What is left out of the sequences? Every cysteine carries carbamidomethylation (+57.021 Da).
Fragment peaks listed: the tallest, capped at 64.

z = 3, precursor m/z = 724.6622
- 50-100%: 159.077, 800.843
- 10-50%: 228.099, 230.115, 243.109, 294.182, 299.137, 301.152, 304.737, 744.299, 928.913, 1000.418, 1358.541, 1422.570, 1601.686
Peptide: SASAAAILEEDDSKDDMEFK
How sure: 90%
Mods: none | Formula: C90H142N22O38S | Error: +3.3 ppm | Intensity explained: 74%
Peak labels: 159.08 = b(2), 228.10 = b(3)-H2O, 230.12 = int(ASA), 294.18 = y(2), 299.14 = b(4)-H2O, 301.15 = int(ASAA), 744.30 = y(12)^2, 800.84 = y(13)^2, 1358.54 = y(11), 1601.69 = b(16)-NH3

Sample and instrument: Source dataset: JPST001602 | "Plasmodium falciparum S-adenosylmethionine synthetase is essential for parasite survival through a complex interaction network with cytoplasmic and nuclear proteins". Sample details: organism: Plasmodium falciparum; strain: NF54; extract: streptavidin pull-down of biotinylated proteins; method: nanoLC-MS/MS Orbitrap Exploris 480 DDA positive mode. Protease for the digest: trypsin. Fragmentation | HCD.